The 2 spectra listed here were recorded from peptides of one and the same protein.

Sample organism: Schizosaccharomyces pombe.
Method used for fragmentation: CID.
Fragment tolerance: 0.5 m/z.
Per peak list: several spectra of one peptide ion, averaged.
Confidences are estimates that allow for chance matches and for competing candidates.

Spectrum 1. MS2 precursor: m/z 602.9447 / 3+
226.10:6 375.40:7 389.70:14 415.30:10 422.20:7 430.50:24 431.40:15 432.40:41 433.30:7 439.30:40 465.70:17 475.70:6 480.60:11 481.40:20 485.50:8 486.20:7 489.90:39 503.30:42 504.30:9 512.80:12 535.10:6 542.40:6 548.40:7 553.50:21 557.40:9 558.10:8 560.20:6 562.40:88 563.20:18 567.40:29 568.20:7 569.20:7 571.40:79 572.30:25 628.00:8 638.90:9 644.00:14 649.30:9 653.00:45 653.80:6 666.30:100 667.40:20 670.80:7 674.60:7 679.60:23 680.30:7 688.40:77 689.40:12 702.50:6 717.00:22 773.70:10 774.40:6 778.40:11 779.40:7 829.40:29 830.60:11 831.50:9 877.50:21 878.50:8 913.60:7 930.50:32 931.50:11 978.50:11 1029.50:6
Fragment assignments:
375.40: y3 +NNK
432.40: y4 +G
503.30: y5 +A
666.30: y6 +Y
829.40: y7 +Y
930.50: y8 +T
465.70: y8^2
1029.50: y9 +V
628.00: y11^2 +PQ
778.40: b6
389.70: b6^2
877.50: b7 +V
978.50: b8 +T
489.90: b8^2
571.40: b9^2 +Y
653.00: b10^2 +Y
688.40: b11^2 +A
717.00: b12^2 +G
649.30: y6-17
430.50: b7-18^2
562.40: b9-18^2
644.00: b10-18^2
679.60: b11-18^2
415.30: y7^2 or y4-17
439.30: b3 or b7^2
433.30: y4 M+1
504.30: y5 M+1
667.40: y6 M+1
830.60: y7 M+1
878.50: b7 M+1
931.50: y8 M+1
Best hit: WHDNPQVTYYAGNNK - 99%

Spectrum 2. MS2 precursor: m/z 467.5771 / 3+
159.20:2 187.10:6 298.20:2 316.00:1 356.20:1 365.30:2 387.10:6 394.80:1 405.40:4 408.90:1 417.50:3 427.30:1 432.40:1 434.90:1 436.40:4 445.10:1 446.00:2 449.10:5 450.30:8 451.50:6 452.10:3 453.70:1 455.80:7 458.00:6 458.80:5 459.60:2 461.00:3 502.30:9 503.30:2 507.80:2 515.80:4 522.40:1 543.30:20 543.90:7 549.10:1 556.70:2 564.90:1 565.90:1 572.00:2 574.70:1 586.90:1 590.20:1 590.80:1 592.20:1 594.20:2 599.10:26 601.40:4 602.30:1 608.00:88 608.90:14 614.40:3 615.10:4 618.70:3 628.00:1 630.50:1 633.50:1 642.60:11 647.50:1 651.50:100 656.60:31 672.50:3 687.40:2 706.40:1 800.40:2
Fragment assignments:
502.30: y4
601.40: y5 +V
672.50: y6 +A
405.40: y7^2 +H
543.30: y9^2 +FE
608.00: y10^2 +E
651.50: y11^2 +S
187.10: b2 +VS
450.30: b8^2
599.10: y10-18^2
642.60: y11-18^2
159.20: a2
503.30: y4 M+1
602.30: y5 M+1
Best hit: VSEFEHAVDLVR - 99%

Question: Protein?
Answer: Methylenetetrahydrofolate reductase 2 (met11, O74927).

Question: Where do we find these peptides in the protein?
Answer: VSEFEHAVDLVR (125-136), WHDNPQVTYYAGNNK (532-546).

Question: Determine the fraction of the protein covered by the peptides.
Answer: Coverage = 27/641 residues = 4%.